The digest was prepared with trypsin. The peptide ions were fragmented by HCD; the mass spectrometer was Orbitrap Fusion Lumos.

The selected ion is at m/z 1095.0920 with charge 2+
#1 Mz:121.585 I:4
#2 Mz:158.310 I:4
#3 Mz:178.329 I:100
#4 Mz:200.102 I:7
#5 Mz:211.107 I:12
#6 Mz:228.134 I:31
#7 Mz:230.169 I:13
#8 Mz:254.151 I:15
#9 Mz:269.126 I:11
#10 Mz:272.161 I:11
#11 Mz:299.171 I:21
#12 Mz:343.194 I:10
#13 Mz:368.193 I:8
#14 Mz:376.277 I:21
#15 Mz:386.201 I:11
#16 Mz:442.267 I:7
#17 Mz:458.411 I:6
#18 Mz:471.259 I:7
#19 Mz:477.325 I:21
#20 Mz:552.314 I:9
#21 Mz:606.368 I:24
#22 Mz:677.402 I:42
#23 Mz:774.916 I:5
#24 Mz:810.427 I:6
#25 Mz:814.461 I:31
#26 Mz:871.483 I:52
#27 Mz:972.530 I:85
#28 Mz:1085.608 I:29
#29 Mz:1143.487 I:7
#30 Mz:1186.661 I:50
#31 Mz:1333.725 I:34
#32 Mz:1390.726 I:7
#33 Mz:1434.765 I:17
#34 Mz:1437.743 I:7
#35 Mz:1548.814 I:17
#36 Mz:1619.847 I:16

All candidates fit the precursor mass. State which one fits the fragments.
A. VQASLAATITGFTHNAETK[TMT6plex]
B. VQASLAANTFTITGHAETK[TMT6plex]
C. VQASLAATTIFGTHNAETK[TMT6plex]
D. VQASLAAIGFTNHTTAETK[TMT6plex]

Chosen: B (VQASLAANTFTITGHAETK[TMT6plex]).

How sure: 99%
Identified fragments:
y7: 972.530
y6: 871.483
y9: 1186.661
y4: 677.402
y10: 1333.725
y5: 814.461
b2: 228.134
y8: 1085.608
y3: 606.368
b3: 299.171
y2: 477.325
y1: 376.277
y12: 1548.814
y11: 1434.765
y13: 1619.847
int ASL-H2O: 254.151
tag ion: 230.169
b2-NH3: 211.107
b4: 386.201
int ASL: 272.161
int ASLA: 343.194
b6-H2O: 552.314
b4-H2O: 368.193
int QA: 200.102
y13²⁺: 810.427
y12²⁺: 774.916